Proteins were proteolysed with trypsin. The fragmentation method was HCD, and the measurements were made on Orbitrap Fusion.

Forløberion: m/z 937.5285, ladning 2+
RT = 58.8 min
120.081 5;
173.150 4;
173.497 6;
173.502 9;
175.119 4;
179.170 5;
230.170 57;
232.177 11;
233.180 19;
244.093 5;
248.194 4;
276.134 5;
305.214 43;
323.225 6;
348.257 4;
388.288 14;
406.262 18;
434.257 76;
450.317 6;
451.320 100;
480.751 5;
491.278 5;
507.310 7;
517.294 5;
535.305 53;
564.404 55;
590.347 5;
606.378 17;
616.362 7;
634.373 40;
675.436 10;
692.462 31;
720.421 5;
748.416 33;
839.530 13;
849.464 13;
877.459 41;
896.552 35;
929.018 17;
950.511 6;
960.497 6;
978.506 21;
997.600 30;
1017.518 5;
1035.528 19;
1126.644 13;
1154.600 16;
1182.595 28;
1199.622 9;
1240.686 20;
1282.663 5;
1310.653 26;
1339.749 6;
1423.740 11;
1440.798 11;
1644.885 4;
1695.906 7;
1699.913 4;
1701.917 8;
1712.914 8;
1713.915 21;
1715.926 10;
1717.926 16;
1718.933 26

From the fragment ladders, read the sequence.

With a charge of 2+, the precursor at m/z 937.5285 amounts to 1873.042 Da as a neutral molecule.

y-ion series, C-terminus onward, starting at 19.018 (water plus a proton):
y1 451.320: +432.302 = K(+304.21)
y2 564.404: +113.084 = L/I
y3 692.462: +128.058 = Q
y4 839.530: +147.068 = F
y5 896.552: +57.022 = G
y6 997.600: +101.048 = T
y7 1126.644: +129.044 = E
y8 1240.686: +114.042 = N
y9 1339.749: +99.063 = V
y10 1440.798: +101.049 = T
Subtracting the last y ion from MH+: 433.25 = E with the terminal +304.21

The b ladder begins at 1.007 (a proton) and is read from the N-terminus:
b1 434.257: +433.250 = E with the terminal +304.21
b2 535.305: +101.048 = T
b3 634.373: +99.068 = V
b4 748.416: +114.043 = N
b5 877.459: +129.043 = E
b6 978.506: +101.047 = T
b7 1035.528: +57.022 = G
b8 1182.595: +147.067 = F
b9 1310.653: +128.058 = Q
b10 1423.740: +113.087 = L/I
Between the last b ion and the whole peptide (MH+ - H2O): 432.30 = K(+304.21)

(tmtpro)-ETVNETGFQLK(tmtpro), calculated mass 1873.044 Da, is the peptide that was matched. These steps cannot tell L from I.

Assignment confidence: very strong
Fragment matches: 120.08 immonium F | 244.09 int(NE) | 276.13 int(FQ) | 305.21 tag ion | 406.26 a(1) | 434.26 b(1) | 451.32 y(1) | 507.31 a(2) | 517.29 b(2)-H2O | 535.31 b(2) | 564.40 y(2) | 606.38 a(3) | 616.36 b(3)-H2O | 634.37 b(3) | 675.44 y(3)-NH3 | 692.46 y(3) | 720.42 a(4) | 748.42 b(4) | 839.53 y(4) | 849.46 a(5) | 877.46 b(5) | 896.55 y(5) | 929.02 precursor-NH3++ | 950.51 a(6) | 960.50 b(6)-H2O | 978.51 b(6) | 997.60 y(6) | 1017.52 b(7)-H2O | 1035.53 b(7) | 1126.64 y(7) | 1154.60 a(8) | 1182.60 b(8) | 1240.69 y(8) | 1282.66 a(9) | 1310.65 b(9) | 1339.75 y(9) | 1423.74 b(10) | 1440.80 y(10)